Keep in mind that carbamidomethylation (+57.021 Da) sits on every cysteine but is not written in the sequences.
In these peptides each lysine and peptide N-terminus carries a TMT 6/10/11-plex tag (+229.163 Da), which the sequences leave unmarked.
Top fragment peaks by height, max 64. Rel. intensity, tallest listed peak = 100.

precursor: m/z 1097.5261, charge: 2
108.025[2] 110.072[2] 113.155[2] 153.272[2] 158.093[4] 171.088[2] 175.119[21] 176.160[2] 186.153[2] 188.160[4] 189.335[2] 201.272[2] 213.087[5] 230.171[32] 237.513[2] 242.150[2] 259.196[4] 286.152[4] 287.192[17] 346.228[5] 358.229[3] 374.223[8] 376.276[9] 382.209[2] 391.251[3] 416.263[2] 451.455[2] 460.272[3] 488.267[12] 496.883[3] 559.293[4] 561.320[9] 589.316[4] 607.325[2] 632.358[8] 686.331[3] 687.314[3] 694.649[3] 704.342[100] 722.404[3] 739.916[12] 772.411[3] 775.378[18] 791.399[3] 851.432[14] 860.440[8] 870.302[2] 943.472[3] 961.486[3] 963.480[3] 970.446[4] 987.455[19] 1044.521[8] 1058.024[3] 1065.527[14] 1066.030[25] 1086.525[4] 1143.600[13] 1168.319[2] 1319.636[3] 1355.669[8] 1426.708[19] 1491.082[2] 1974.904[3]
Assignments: y1 +R 175.119, y3 +LQ 416.263, y7 860.440, y8 +T 961.486, b1 +G 287.192, b2 +S 374.223, b3 +N 488.267, b4 +T 589.316, b5 +D 704.342, b6 +A 775.378, b8 +PD 987.455, b9 +V 1086.525, y1-NH3 158.093, y2-NH3 286.152, y8-H2O 943.472, y9-CH4SO 1044.521, y10-CH4SO 1143.600, y12-CH4SO 1355.669, y13-CH4SO 1426.708, b5-H2O 686.331, b5-NH3 687.314, a1 259.196, a2 346.228, a3 460.272, a4 561.320, prec-CH4SO^2 1065.527, internal PD 213.087, internal LQ 242.150, intact tag 230.171, prec-CH4SO^2 M+1 1066.030
Possible sequences:
- GSNTDAPDVM[Oxidation]TGNCLLQR: firm, 99%
Modified residues: oxidation on M10
Molecular formula: C85[13C]4H149N26[15N]O33S2
Calculated monoisotopic mass: 2193.0357 Da
Share of listed intensity explained: 76%
Bonds covered: 12 of 17
Organism: Mus musculus

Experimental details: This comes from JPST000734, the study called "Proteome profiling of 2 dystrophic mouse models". The analysed material came from Mus musculus. Recorded for this sample: strain: C57BL/6 background; material: tibialis anterior muscle; health: mixed: healthy and Duchenne muscular dystrophy models; multiplexed genotypes: wild type, mdx, mdx52 (3 mice each); fraction: IEF fraction 24. The protease here was trypsin. Fragment spectra were generated by HCD and measured on Q Exactive.